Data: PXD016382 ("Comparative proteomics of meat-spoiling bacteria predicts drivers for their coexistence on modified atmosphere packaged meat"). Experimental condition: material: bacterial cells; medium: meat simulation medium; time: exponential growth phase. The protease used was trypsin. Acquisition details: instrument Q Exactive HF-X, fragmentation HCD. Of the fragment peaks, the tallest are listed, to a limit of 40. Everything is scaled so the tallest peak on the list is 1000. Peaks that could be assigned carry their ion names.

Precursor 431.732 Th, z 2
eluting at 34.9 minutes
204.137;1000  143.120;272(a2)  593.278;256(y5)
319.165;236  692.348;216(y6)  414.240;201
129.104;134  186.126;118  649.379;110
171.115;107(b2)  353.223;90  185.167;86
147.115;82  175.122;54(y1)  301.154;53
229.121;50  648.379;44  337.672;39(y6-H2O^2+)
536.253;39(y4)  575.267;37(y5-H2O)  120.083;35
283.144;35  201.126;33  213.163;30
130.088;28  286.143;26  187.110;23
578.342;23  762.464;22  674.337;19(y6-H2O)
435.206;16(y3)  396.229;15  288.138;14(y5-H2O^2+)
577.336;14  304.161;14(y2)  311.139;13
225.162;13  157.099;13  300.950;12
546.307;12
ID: GIVGTMER (confident, 99%)
Molecular formula: C35H63N11O12S | Matched intensity: 30% | Cleavages seen: 6 of 7 | Measured neutral mass: 861.449 Da | Order not shown by the fragments: G1-I2